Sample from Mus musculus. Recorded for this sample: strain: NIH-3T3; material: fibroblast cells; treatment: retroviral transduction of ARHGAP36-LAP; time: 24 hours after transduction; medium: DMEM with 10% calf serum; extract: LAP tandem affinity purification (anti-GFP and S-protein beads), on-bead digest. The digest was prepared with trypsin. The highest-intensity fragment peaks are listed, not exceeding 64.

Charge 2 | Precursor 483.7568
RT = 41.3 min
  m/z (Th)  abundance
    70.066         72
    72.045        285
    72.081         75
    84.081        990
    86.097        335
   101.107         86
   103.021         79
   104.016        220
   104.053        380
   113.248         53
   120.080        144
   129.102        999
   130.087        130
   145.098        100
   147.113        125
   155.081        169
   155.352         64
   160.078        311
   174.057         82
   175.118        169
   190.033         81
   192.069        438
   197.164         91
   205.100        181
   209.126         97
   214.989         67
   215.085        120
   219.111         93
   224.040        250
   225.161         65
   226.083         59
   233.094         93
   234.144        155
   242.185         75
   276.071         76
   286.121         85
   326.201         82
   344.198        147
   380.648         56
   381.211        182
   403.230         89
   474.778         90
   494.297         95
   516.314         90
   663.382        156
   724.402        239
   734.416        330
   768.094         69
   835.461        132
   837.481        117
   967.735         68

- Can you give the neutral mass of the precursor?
  Multiplying (m/z − 1.00728) by 2 gives a neutral mass of 965.499 Da.

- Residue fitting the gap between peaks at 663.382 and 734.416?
  The gap equals 71.034 and corresponds to alanine (A), which has a residue mass of 71.037.

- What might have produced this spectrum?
  1. MTAFIVER	confident

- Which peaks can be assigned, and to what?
    104.05 imm M
  86.10 imm L/I
  734.42 y6+
  205.10 a2+
  175.12 y1+
  663.38 y5+
  120.08 imm F
  835.46 y7+
  215.09 b2-H2O+
  233.09 b2+
  516.31 y4+
  403.23 y3+
  286.12 b3-H2O+
  72.08 imm V

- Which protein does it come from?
  Complex I assembly factor ACAD9, mitochondrial (Acad9, Q8JZN5), residues 246 to 253.

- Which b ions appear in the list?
  b2.

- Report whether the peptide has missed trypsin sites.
  None.